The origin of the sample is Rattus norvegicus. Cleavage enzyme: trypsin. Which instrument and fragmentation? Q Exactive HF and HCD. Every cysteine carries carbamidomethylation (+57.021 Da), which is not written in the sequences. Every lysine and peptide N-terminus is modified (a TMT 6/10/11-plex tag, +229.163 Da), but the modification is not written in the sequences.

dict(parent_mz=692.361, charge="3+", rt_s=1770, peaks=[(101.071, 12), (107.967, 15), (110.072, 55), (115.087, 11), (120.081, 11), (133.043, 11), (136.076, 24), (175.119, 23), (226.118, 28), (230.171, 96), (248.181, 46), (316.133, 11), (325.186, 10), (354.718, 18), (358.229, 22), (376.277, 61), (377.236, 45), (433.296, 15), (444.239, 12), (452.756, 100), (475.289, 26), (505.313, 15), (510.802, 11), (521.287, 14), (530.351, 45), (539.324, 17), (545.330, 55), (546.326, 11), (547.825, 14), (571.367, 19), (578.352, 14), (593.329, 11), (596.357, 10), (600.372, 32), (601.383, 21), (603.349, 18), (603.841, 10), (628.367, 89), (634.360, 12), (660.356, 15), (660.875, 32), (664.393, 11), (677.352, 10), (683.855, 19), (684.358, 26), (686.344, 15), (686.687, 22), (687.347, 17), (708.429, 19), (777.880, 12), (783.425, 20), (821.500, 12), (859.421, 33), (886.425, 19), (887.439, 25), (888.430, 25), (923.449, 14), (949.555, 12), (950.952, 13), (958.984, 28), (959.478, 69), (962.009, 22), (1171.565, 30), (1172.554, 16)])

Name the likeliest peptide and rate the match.
QYYVLCN[Deamidated]NREEK
Conf.: confident, 98%

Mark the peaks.
y1 = 376.277, y2 = 505.313, y3 = 634.360, y5++ = 452.756, y10++ = 777.880, y11++ = 859.421, b1 = 358.229, b2 = 521.287, b3 = 684.358, b4 = 783.425, b7 = 1171.565, y5-NH3++ = 444.239, y9-H2O++ = 687.347, prec-H2O+++ = 686.344, prec-NH3+++ = 686.687, immonium Q = 101.071, immonium C(cam) = 133.043, immonium Y = 136.076, intact tag = 230.171

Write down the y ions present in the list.
y1, y2, y3, y5, y10 and y11.

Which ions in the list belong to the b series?
b1, b2, b3, b4 and b7.

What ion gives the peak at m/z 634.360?
m/z 634.360 is due to y3, that is, the last 3 residues (EEK), charge 1+.